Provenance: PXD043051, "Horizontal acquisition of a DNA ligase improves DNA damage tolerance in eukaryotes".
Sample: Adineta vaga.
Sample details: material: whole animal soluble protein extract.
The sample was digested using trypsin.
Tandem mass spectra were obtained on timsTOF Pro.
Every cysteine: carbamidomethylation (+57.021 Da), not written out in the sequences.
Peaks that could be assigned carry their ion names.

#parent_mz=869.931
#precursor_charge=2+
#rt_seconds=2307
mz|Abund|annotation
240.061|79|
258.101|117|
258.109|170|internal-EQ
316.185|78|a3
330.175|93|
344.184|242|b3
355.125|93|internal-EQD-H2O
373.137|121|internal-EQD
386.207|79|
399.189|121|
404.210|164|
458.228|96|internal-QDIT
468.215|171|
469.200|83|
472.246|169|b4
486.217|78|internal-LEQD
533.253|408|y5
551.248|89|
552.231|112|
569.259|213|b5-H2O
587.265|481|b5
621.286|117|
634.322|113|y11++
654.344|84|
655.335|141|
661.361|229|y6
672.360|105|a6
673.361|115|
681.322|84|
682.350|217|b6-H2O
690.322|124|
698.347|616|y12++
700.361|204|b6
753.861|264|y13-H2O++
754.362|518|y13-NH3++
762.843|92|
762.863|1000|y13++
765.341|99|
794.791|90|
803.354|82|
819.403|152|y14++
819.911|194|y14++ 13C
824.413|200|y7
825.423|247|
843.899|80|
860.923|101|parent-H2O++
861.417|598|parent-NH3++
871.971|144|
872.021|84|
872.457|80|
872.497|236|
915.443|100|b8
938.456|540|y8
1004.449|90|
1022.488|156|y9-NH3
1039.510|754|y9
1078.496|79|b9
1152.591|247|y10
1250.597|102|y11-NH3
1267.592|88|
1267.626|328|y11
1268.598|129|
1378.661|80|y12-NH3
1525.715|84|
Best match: TLEQDITNYKDEAAK
Posterior probability: 0.99
PTMs: none
Monoisotopic mass: 1737.8421 Da
Share of listed intensity explained: 73%
Bond coverage: 10 of 14
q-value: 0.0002